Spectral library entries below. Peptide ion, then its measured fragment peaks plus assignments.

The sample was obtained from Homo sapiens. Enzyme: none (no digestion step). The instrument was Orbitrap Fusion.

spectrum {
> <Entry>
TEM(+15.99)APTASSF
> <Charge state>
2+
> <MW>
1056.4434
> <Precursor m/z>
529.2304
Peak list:
102.0549, 3 <immonium E>;
120.0808, 81 <immonium F>;
129.0661, 4;
129.1026, 23;
140.0706, 3;
147.0765, 8 <internal-SS-CO>;
157.0610, 5 <internal-SS-H2O>;
166.0864, 100 <y1+>;
168.0656, 3;
171.1128, 8;
173.4424, 4;
175.0717, 12 <internal-SS>;
181.0976, 10;
183.1494, 4;
185.0925, 4;
189.1022, 4;
191.0853, 9 <internal-M(+15.99)A-CO>;
200.1037, 7;
203.1032, 22 <a2+>;
207.1131, 17;
213.0872, 3 <b2-H2O+>;
219.0803, 16 <internal-M(+15.99)A>;
231.0982, 17 <b2+>;
235.1083, 16 <y2-H2O+>;
242.1145, 3;
242.1871, 3;
243.1346, 3;
252.1345, 21 <internal-APT-H2O>;
253.1187, 49 <y2+>;
259.0756, 6 <internal-EM(+15.99)-H2O>;
270.1454, 17 <internal-APT>;
277.0852, 7 <internal-EM(+15.99)>;
281.1241, 4;
287.0697, 4;
300.1558, 3;
301.1367, 6;
304.1298, 17;
310.1418, 3;
312.1201, 3;
314.1356, 3 <b3-CH4SO+>;
322.1403, 4 <y3-H2O+>;
323.1722, 3;
330.1123, 5 <internal-EM(+15.99)A-H2O>;
339.1670, 14;
340.1507, 4 <y3+>;
341.1827, 4 <internal-APTA>;
342.1118, 4;
348.1228, 5 <internal-EM(+15.99)A>;
353.1833, 3;
357.1775, 10 <internal-PTAS>;
360.1226, 5 <b3-H2O+>;
365.1461, 4;
371.1928, 4;
376.1174, 9;
378.1335, 28 <b3+>;
385.1697, 6 <b4-CH4SO+>;
397.2079, 9;
399.1703, 8;
404.1498, 3;
408.1894, 3;
410.2038, 3;
417.1791, 4 <internal-M(+15.99)APT>;
421.1767, 4 <a4+>;
426.2007, 4;
430.1294, 5;
431.1596, 9 <b4-H2O+>;
449.1710, 33 <b4+>;
460.2235, 3;
470.2072, 5;
473.1708, 3;
475.1885, 4;
482.2254, 3 <b5-CH4SO+>;
488.2184, 4;
501.1651, 5;
510.2043, 4;
517.1613, 3;
546.2237, 6 <b5+>;
570.3231, 5;
573.2676, 8;
583.2751, 5 <b6-CH4SO+>;
591.2795, 5 <y6-H2O+>;
603.2472, 4;
609.2878, 6 <y6+>;
626.3162, 3;
629.2612, 25 <b6-H2O+>;
636.3010, 7;
647.2719, 12 <b6+>;
654.3093, 7 <b7-CH4SO+>;
672.3068, 6;
690.3122, 3 <a7+>;
699.3693, 3;
700.2986, 10 <b7-H2O+>;
718.3087, 7 <b7+>;
723.3358, 5;
741.3409, 6 <b8-CH4SO+>;
745.4268, 14;
769.3201, 4;
787.3306, 4 <b8-H2O+>;
810.3666, 3;
830.4633, 8
}
Reliability: firm

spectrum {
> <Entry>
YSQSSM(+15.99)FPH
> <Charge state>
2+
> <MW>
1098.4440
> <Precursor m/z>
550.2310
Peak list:
100.0758, 2;
105.0658, 3;
110.0713, 11 <immonium H>;
115.4671, 2;
118.1449, 2;
119.0491, 2;
120.0808, 2 <immonium F>;
121.8463, 1;
129.1025, 7;
134.3772, 2;
136.0759, 100 <immonium Y>;
145.0973, 3;
147.7925, 2;
153.8852, 2;
156.0771, 28 <y1+>;
171.0767, 2;
172.5882, 2;
173.0933, 3;
173.1287, 4;
173.4459, 15;
175.1191, 10;
178.0866, 6;
181.0604, 2;
197.3016, 2;
198.0868, 2 <internal-SQ-H2O>;
199.0720, 5;
201.1341, 18;
203.1028, 2;
205.0974, 3;
216.0976, 5 <internal-SQ>;
223.1084, 27 <a2+>;
231.0983, 4;
235.1199, 34 <y2-H2O+>;
247.5631, 2;
251.1024, 4 <b2+>;
253.1298, 89 <y2+>;
254.1503, 6;
308.0794, 3;
315.9659, 4;
315.9896, 3;
316.0104, 3;
322.1068, 3 <internal-SSM(+15.99)>;
328.4981, 3;
362.6613, 3;
378.2444, 3;
384.6690, 5;
400.1991, 8 <y3+>;
433.1394, 4;
483.2335, 4 <y4-CH4SO+>;
547.2332, 7 <y4+>;
570.2704, 13 <y5-CH4SO+>;
604.6006, 4;
634.2665, 20 <y5+>;
657.2997, 17 <y6-CH4SO+>;
714.3959, 17;
721.3007, 48 <y6+>;
768.3332, 14;
828.4333, 34;
831.3469, 27 <y7-H2O+>;
872.3890, 13 <y8-CH4SO+>;
877.5873, 6;
877.7139, 7;
877.8032, 8;
927.5051, 21;
936.3876, 11 <y8+>;
989.6906, 5
}
Reliability: firm

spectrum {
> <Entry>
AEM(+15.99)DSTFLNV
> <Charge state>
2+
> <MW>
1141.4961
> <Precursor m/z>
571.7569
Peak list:
102.0547, 1 <immonium E>;
118.0863, 7 <y1+>;
120.0808, 23 <immonium F>;
127.0867, 2;
129.1024, 5;
132.1022, 4;
136.0758, 2;
152.0708, 5;
157.1339, 28;
169.0973, 2;
173.0924, 10 <a2+>;
173.4450, 4;
185.1291, 71;
198.0764, 12;
201.0873, 4 <b2+>;
203.1394, 15;
211.1078, 2;
211.1446, 5;
214.1192, 3 <y2-H2O+>;
215.1032, 20 <y2-NH3+>;
221.1290, 2;
225.1964, 2;
228.1349, 6;
232.1295, 14 <y2+>;
233.1653, 3;
249.1237, 2;
253.1921, 3;
256.1660, 100;
259.0752, 4;
261.1604, 2;
263.0699, 13;
277.0851, 4;
282.1816, 9;
284.1610, 1;
286.1040, 2;
298.2131, 15;
299.2085, 3;
316.2244, 3;
318.1456, 3;
324.1194, 1;
324.2292, 6;
326.2081, 2;
327.2035, 32 <y3-H2O+>;
330.1126, 2 <b3-H2O+>;
332.0920, 3 <internal-M(+15.99)DS-H2O>;
341.2552, 14;
345.2122, 1 <y3+>;
348.1225, 6 <b3+>;
348.1555, 1;
350.1017, 5 <internal-M(+15.99)DS>;
369.2504, 21;
374.1028, 8 <internal-EM(+15.99)D-H2O>;
387.2612, 2;
392.1129, 5 <internal-EM(+15.99)D>;
395.2660, 6;
397.2456, 3;
399.1534, 1 <b4-CH4SO+>;
412.2930, 8;
415.1284, 4;
422.9872, 1;
433.1399, 5;
433.1718, 1;
440.2861, 5;
440.3144, 2;
443.1240, 1;
445.1398, 1 <b4-H2O+>;
450.1679, 2;
461.1351, 2;
463.1504, 14 <b4+>;
468.1732, 2;
504.1744, 1;
526.1613, 4;
532.1700, 3 <b5-H2O+>;
544.1713, 3;
550.1805, 4 <b5+>;
562.1854, 1;
569.2213, 1;
580.2086, 2;
610.2194, 4;
615.2098, 14;
616.1932, 2;
633.2155, 10 <b6-H2O+>;
651.2281, 7 <b6+>;
691.2385, 1;
698.2792, 2;
699.2645, 1;
716.2889, 3;
718.3528, 1;
734.2972, 5 <b7-CH4SO+>;
735.2633, 1;
752.2892, 2;
762.2756, 10;
770.3041, 3 <a7+>;
780.2876, 10 <b7-H2O+>;
798.2999, 10 <b7+>;
819.3966, 1;
847.3810, 2 <b8-CH4SO+>;
875.3624, 2;
882.6183, 1;
956.4413, 1
}
Reliability: firm

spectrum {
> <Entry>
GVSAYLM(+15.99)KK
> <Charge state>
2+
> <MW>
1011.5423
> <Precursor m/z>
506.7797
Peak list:
108.4740, 1;
110.0712, 3;
111.6710, 1;
112.6113, 2;
114.9523, 1;
115.4395, 1;
129.1025, 100 <a2+>;
130.0865, 2 <y1-NH3+>;
136.0758, 18 <immonium Y>;
143.7133, 2;
147.1132, 2 <y1+>;
157.0973, 23 <b2+>;
159.0771, 3 <internal-SA>;
161.0922, 2;
166.2811, 2;
167.0559, 3;
173.4450, 16;
178.9622, 2;
199.7344, 2;
200.8686, 2;
207.1132, 2;
212.1402, 5;
226.1194, 7 <b3-H2O+>;
244.1295, 7 <b3+>;
261.1283, 3 <internal-LM(+15.99)>;
261.1552, 14;
269.1628, 3;
275.2085, 8 <y2+>;
276.1379, 9 <internal-M(+15.99)K>;
300.0622, 3;
303.0563, 3;
315.8077, 2;
315.8304, 4;
315.9350, 6;
315.9686, 4;
322.1404, 7 <internal-SAY>;
325.2249, 3;
349.6989, 6 <y5++>;
358.2449, 13 <y3-CH4SO+>;
373.5572, 3;
420.5026, 5;
420.6385, 5;
422.2431, 20 <y3+>;
428.7358, 10 <y7++>;
435.2234, 5 <internal-SAYL>;
471.3306, 10 <y4-CH4SO+>;
481.8535, 3;
535.3304, 22 <y4+>;
601.1119, 5;
634.3936, 27 <y5-CH4SO+>;
664.3714, 3;
698.3931, 31 <y5+>;
705.4338, 12 <y6-CH4SO+>;
769.4319, 16 <y6+>;
792.4624, 70 <y7-CH4SO+>;
856.4601, 49 <y7+>;
877.2623, 5;
912.5826, 4
}
Reliability: firm

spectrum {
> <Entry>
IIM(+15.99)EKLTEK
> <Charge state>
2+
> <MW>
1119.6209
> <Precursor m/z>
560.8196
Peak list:
101.9676, 3;
102.0548, 4 <immonium E>;
106.4970, 3;
108.5099, 3;
109.3946, 3;
112.7025, 3;
115.7965, 4;
129.1021, 34 <y1-H2O+>;
130.0861, 8 <y1-NH3+>;
134.3329, 4;
134.3471, 4;
141.0663, 4;
147.1128, 12 <y1+>;
159.0768, 12;
161.6988, 5;
163.2128, 4;
173.4364, 8;
173.4459, 45;
187.0722, 7;
199.1807, 65 <a2+>;
203.0818, 25;
221.0918, 15;
222.4731, 6;
227.1759, 9 <b2+>;
239.0721, 5;
239.6526, 5;
315.8171, 13;
315.8435, 14;
315.8669, 9;
315.8871, 10;
377.2030, 18 <y3+>;
415.7372, 11 <y7-CH4SO++>;
420.4568, 12;
420.5042, 13;
420.5643, 7;
447.7346, 25 <y7++>;
472.2765, 10 <y4-H2O+>;
490.2875, 10 <y4+>;
504.2774, 32 <y8++>;
528.8185, 13 <prec-CH4SO++>;
529.2839, 15;
586.0518, 8;
618.3819, 15 <y5+>;
747.4255, 33 <y6+>;
830.4618, 100 <y7-CH4SO+>;
877.2983, 17;
877.4078, 15;
894.4613, 96 <y7+>;
920.6227, 10;
943.5524, 21 <y8-CH4SO+>;
1040.7299, 12
}
Reliability: firm